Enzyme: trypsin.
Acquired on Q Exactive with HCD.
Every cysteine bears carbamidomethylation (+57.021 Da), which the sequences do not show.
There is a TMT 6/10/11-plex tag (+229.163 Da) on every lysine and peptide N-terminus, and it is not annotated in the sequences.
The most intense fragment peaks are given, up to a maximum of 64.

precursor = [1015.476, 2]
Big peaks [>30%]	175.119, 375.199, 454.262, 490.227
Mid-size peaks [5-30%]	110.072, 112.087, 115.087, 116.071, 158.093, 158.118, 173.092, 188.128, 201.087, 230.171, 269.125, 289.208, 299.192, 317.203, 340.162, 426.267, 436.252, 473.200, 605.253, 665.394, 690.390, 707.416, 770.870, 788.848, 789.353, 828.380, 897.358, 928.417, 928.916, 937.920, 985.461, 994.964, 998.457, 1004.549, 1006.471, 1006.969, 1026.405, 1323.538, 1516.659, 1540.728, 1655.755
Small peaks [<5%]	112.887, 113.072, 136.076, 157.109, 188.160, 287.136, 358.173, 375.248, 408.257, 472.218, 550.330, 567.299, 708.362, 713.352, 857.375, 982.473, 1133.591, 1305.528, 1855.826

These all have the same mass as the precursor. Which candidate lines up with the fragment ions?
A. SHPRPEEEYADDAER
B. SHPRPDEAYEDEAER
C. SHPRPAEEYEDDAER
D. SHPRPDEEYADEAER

Which one? C, SHPRPAEEYEDDAER.

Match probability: 0.99
Peak annotations:
ion	m/z
imm(H)	110.072
imm(R-17)	112.087
imm(Y)	136.076
y1-18	157.109
y1-17	158.093
AE-28 internal	173.092
y1	175.119
AE internal	201.087
intact tag	230.171
y2-17	287.136
a1	289.208
b1	317.203
y3-17	358.173
y3	375.199
a2	426.267
b2-18	436.252
b2	454.262
y4-18	472.218
y4-17	473.200
y4	490.227
b8^2	567.299
y5	605.253
b4-17	690.390
b4	707.416
b10^2	713.352
b11^2	770.870
y13^2	788.848
y13^2 M+1	789.353
b12^2	828.380
y14^2	857.375
y7	897.358
b14^2	928.417
b14^2 M+1	928.916
b7	1004.549
precursor-18^2	1006.471
precursor-17^2	1006.969
y8	1026.405
b8	1133.591
y11-18	1305.528
y11	1323.538
b11	1540.728
b12	1655.755
b14	1855.826